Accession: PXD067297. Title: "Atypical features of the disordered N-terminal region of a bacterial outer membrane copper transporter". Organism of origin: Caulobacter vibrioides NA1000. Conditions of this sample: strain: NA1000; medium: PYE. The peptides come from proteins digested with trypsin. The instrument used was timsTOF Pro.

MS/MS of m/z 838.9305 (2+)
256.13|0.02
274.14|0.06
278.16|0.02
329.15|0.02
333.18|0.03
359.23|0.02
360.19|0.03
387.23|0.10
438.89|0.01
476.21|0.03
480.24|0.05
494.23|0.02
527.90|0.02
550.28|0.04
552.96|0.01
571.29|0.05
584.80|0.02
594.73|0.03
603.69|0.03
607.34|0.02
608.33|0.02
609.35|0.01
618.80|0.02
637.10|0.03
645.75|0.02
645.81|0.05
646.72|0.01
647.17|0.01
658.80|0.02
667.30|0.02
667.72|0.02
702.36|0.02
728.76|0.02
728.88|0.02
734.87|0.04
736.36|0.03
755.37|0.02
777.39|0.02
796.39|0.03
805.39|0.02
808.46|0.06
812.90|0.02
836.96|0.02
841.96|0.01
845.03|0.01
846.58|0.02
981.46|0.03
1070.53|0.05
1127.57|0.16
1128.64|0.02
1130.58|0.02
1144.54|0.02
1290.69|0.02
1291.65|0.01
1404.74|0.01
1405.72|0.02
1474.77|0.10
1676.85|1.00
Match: TTALYGFDTVKFGEK
Estimated probability: 99%
Modified residues: none
Formula: C78H117N17O24
Precursor error: +0.4 ppm
Intensity explained: 69%
Backbone bonds with an ion: 9 of 14
Source protein: TonB-dependent receptor (CCNA_00028, A0A0H3C5S7)
Interpreted peaks: p 1676.85, y10 1127.57, y13 1474.77, b4 387.23, b3 274.14, y7 808.46, y4 480.24, y11++ 645.81, y9 1070.53, b5 550.28, b7-H2O 736.36, y3 333.18, b3-H2O 256.13, y13-H2O++ 728.88, y12++ 702.36, y5 608.33, a4 359.23